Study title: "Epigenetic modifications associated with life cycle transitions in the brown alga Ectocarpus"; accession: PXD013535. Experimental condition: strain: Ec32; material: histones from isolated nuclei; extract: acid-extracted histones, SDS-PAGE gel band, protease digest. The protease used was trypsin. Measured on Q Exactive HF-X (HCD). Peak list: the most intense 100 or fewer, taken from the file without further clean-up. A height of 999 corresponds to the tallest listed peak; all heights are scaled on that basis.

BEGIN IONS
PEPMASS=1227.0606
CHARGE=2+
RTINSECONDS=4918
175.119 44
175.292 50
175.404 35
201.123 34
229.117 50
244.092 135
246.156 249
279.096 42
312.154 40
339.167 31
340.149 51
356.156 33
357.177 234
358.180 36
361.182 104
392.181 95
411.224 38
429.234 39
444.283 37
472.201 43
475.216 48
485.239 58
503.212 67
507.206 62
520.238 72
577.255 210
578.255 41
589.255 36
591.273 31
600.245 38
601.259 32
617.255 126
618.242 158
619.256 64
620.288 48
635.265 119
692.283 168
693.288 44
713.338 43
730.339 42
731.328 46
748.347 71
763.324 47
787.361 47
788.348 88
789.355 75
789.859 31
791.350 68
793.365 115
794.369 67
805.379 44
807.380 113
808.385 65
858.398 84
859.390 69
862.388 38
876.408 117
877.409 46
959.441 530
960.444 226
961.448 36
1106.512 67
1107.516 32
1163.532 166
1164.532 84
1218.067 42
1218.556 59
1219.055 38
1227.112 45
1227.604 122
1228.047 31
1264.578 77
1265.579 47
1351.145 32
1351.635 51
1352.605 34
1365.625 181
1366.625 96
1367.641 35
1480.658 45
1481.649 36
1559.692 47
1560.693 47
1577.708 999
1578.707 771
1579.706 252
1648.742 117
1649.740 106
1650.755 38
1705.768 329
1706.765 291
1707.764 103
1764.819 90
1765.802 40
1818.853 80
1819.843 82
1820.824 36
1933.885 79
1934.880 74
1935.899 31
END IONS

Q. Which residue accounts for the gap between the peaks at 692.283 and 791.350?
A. The gap amounts to 99.067; the matching residue is valine (V) at residue mass 99.068.

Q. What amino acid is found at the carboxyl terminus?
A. Arginine, symbol R.

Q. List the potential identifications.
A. QDLYDLGAPDTTGFPAVDTDDAR
Confidence: 99%

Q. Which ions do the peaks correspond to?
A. y1 175.119, internal DL-CO 201.123, internal DL 229.117, b2 244.092, y2 246.156, internal YD 279.096, b3-H2O 339.167, b3-NH3 340.149, b3 357.177, b3 M+1 358.180, y3 361.182, internal DLY 392.181, internal PDTTG 472.201, b4-NH3 503.212, internal DLYD 507.206, b4 520.238, y5 577.255, y5 M+1 578.255, b5-H2O 617.255, b5-NH3 618.242, b5 635.265, y6 692.283, y6 M+1 693.288, b6-H2O 730.339, b6-NH3 731.328, b6 748.347, b7-H2O 787.361, b7-NH3 788.348, b7-NH3 M+1 789.355, y7 791.350, b7 805.379, b8-H2O 858.398, b8-NH3 859.390, y8 862.388, b8 876.408, b8 M+1 877.409, y9 959.441, y9 M+1 960.444, y9 M+2 961.448, y10 1106.512, y10 M+1 1107.516, y11 1163.532, y11 M+1 1164.532, y12 1264.578, y12 M+1 1265.579, y13 1365.625, y13 M+1 1366.625, y14 1480.658, y14 M+1 1481.649, y15-H2O 1559.692, y15-H2O M+1 1560.693, y15 1577.708, y15 M+1 1578.707, y15 M+2 1579.706, y16 1648.742, y16 M+1 1649.740, y16 M+2 1650.755, y17 1705.768, y17 M+1 1706.765, y17 M+2 1707.764, y18 1818.853, y18 M+1 1819.843, y19 1933.885, y19 M+1 1934.880, y19 M+2 1935.899

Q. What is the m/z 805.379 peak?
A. The signal at m/z 805.379 corresponds to b7, namely the first 7 residues (QDLYDLG), charge 1+.

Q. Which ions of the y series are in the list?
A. y1, y2, y3, y5, y6, y7, y8, y9, y10, y11, y12, y13, y14, y15, y16, y17, y18 and y19.